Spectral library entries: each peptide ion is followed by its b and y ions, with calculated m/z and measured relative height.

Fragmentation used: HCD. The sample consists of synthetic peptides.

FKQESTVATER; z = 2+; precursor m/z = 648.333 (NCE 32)
175.119 10 y1
276.171 43 b2
304.162 3 y2
404.229 22 b3
405.209 7 y3
476.246 17 y4
510.751 2 y9++
533.272 4 b4
574.799 34 y10++
575.315 28 y5
620.304 2 b5
676.362 15 y6
763.394 41 y7
892.437 53 y8
1020.496 100 y9

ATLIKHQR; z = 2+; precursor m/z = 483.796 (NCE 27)
173.092 23 b2
175.119 36 y1
284.669 11 y4++
286.176 29 b3
303.178 19 y2
341.211 31 y5++
397.753 70 y6++
399.260 12 b4
440.236 83 y3
448.277 51 y7++
568.331 100 y4
681.415 54 y5
794.500 28 y6

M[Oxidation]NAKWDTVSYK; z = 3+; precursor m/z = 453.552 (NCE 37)
147.113 85 y1
199.108 4 y3++
262.086 18 b2
310.176 48 y2
333.123 11 b3
397.208 100 y3
496.277 25 y4
513.766 4 y8++
597.324 21 y5
712.351 20 y6
762.324 2 b6
898.430 20 y7

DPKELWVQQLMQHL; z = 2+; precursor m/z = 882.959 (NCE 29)
132.102 7 y1
213.087 6 b2
269.161 24 y2
341.182 6 b3
397.219 4 y3
470.225 12 b4
528.260 10 y4
583.309 13 b5
641.344 7 y5
769.388 16 b6
776.919 14 y12++
817.411 11 b13++
825.445 100 y13++
868.456 9 b7
897.461 13 y7
996.515 16 b8
1182.609 19 y9
1295.693 9 y10
1424.735 3 y11

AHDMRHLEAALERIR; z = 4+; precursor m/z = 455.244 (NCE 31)
175.119 8 y1
209.103 29 b2
222.656 6 y3++
288.203 2 y2
306.140 2 b5++
324.130 8 b3
374.669 3 b6++
379.238 1 y6++
403.235 6 y10+++
414.756 13 y7++
431.211 2 b7++
479.277 14 y8++
495.732 4 b8++
498.949 73 y12+++
510.925 2 b13+++
531.251 6 b9++
535.819 9 y9++
537.291 100 y13+++
566.769 3 b10++
573.347 1 y4
582.978 12 y14+++
604.349 8 y10++
748.331 1 b6